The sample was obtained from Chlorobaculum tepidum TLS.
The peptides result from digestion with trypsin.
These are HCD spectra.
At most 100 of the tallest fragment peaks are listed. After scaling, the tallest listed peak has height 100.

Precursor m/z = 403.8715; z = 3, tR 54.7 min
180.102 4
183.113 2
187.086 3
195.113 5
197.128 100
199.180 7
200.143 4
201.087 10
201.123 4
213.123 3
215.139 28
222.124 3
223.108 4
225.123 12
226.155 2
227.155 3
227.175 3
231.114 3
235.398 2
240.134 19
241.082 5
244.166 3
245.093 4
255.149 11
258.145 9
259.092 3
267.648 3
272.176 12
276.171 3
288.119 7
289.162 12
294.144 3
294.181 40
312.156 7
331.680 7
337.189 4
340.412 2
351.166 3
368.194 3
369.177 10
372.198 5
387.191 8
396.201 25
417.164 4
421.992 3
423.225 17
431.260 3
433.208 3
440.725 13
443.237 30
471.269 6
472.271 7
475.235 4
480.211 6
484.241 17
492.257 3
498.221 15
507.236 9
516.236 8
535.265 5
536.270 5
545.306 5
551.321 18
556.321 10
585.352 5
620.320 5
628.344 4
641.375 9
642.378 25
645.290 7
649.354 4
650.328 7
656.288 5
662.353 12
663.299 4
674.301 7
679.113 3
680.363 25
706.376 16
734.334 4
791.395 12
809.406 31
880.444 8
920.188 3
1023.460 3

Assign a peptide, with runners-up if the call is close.
ELSAEEKEFK, high

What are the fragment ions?
* 294.181 = y2
* 423.225 = y3
* 551.321 = y4
* 680.363 = y5
* 809.406 = y6
* 880.444 = y7
* 440.725 = y7²⁺
* 484.241 = y8²⁺
* 276.171 = y2-H2O
* 267.648 = y4-NH3²⁺
* 662.353 = y5-H2O
* 331.680 = y5-H2O²⁺
* 791.395 = y6-H2O
* 396.201 = y6-H2O²⁺
* 475.235 = y8-H2O²⁺
* 225.123 = b2-H2O
* 312.156 = b3-H2O
* 215.139 = a2
* 288.119 = SAE internal
* 369.177 = EEK-H2O internal
* 387.191 = EEK internal
* 417.164 = SAEE internal

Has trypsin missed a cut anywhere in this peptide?
The peptide has 1, after K7.

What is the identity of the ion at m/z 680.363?
The peak at m/z 680.363 comes from y5, that is, the last 5 residues (EKEFK), charge 1+.